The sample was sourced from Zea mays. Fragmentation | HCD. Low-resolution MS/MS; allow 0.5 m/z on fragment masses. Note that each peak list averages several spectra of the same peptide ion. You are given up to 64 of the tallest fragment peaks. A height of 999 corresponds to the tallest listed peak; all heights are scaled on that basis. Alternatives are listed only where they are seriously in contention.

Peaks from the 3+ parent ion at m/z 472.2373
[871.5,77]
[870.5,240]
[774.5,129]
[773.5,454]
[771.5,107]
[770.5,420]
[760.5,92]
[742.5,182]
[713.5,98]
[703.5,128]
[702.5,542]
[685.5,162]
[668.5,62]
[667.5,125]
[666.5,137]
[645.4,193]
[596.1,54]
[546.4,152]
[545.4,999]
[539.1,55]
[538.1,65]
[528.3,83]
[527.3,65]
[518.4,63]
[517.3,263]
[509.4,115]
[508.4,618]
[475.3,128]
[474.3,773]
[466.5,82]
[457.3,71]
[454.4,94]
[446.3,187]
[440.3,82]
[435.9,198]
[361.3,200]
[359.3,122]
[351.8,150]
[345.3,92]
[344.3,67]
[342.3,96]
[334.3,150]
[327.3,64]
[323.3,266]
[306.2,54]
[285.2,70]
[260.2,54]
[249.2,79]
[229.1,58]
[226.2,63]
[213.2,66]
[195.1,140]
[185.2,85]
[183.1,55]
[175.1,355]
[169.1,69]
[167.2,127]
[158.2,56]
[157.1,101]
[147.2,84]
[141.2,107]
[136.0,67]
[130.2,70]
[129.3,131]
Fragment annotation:
- 175.1: y1
- 323.3: y4^2
- 327.3: b3-H2O
- 344.3: y2-NH3
- 345.3: b3
- 351.8: y5^2 or y9-H2O^3
- 361.3: y2
- 435.9: y7^2
- 454.4: b9^2
- 457.3: b4-NH3
- 466.5: precursor-H2O^3
- 474.3: b4
- 475.3: b4 isotope
- 508.4: y3
- 509.4: y3 isotope
- 517.3: a5
- 545.4: b5
- 546.4: b5 isotope
- 645.4: y4
- 702.5: y5
- 703.5: y5 isotope
- 713.5: b7
- 770.5: b8
- 771.5: b8 isotope
- 773.5: y6
- 774.5: y6 isotope
- 870.5: y7
- 871.5: y7 isotope
Top hit: RTSEAPAGHFWR - near certain, 99%
Mods: none
Formula: C63H91N21O17
Share of listed intensity explained: 68%
Order not shown by the fragments: R1-S3